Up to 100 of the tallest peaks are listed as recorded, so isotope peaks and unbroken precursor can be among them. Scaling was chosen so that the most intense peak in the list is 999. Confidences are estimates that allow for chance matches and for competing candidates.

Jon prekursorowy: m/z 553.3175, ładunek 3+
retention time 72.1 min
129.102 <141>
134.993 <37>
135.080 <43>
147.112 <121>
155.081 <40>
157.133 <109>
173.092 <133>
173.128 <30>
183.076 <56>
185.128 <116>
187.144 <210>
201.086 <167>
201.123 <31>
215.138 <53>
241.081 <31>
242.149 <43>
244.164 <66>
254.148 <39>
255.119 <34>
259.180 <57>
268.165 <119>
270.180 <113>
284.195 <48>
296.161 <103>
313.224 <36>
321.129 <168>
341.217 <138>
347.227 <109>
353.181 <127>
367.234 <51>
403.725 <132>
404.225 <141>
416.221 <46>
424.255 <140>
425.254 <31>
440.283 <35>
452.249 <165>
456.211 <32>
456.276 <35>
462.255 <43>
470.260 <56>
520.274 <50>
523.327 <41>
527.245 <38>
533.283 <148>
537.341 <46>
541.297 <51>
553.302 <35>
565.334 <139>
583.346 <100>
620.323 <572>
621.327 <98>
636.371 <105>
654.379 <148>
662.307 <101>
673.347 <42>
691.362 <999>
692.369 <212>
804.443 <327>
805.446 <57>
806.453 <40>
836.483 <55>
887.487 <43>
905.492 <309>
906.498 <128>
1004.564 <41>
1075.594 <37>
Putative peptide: EAIGVLAVTIASADSLK (0.99)
PTMs: none | Protein match: Tricalbin-3 (TCB3, Q03640) | Organism: Saccharomyces cerevisiae | Observed mass: 1656.931 Da
Matched peaks:
  691.362 y7
  620.323 y6
  804.443 y8
  905.492 y9
  692.369 y7 isotope
  187.144 TI-CO internal
  201.086 b2
  452.249 b5-H2O
  654.379 b7
  129.102 y1-H2O
  565.334 b6-H2O
  341.217 AIGV internal
  173.092 a2
  906.498 y9 isotope
  353.181 b4-H2O
  147.112 y1
  185.128 AI internal
  270.180 IGV internal
  157.133 AI-CO internal
  347.227 y3
  636.371 b7-H2O
  296.161 b3-H2O
  583.346 b6
  621.327 y6 isotope
  805.446 y8 isotope
  470.260 b5
  183.076 b2-H2O
  836.483 b9-H2O
  215.138 TI internal
  284.195 VLA internal
  242.149 AIG internal
  887.487 y9-H2O
  462.255 y4
  673.347 y7-H2O
  1004.564 y10
  806.453 y8 2nd isotope
  1075.594 y11
  201.123 VT internal
  173.128 VT-CO internal

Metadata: The analysed material came from Saccharomyces cerevisiae. Experimental condition: strain: BY4741; material: cells; genotype: NAT3-protein A tagged; treatment: bait Nat3p (NatB); extract: IgG affinity purification of translating ribosomes (sel-TRAP). Digested with trypsin. Fragmentation: HCD; instrument: Q Exactive.